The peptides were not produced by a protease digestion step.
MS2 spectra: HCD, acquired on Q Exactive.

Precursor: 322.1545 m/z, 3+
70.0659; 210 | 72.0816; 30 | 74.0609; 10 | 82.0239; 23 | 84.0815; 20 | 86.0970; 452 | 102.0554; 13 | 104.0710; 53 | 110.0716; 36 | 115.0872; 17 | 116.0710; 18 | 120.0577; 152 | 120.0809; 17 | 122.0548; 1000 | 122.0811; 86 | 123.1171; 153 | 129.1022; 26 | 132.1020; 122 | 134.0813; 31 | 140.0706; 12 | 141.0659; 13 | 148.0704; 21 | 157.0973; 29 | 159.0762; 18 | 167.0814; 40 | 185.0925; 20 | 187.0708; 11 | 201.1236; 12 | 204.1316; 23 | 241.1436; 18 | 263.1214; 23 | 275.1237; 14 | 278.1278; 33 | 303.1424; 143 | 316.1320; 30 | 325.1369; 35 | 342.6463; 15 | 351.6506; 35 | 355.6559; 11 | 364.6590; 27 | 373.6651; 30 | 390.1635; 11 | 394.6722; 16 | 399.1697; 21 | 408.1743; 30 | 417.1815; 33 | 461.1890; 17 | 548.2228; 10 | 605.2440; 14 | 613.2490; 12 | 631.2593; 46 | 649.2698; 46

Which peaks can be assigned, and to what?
{"P immonium": 70.07, "T immonium": 74.06, "L/I immonium": 86.10, "E immonium": 102.06, "H immonium": 110.07, "y1": 132.10, "a2": 159.08, "b2": 187.07, "y2-H2O": 201.12, "b6-H2O^2": 316.13, "b6^2": 325.14, "b7-H2O^2": 364.66, "b7^2": 373.67, "b8-H2O^2": 408.17, "b8^2": 417.18, "b4": 461.19, "b5": 548.22, "b6-H2O": 631.26, "b6": 649.27}

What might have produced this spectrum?
GEHHSTPSL, probability 99%

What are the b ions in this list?
b2, b4, b5, b6, b7 and b8.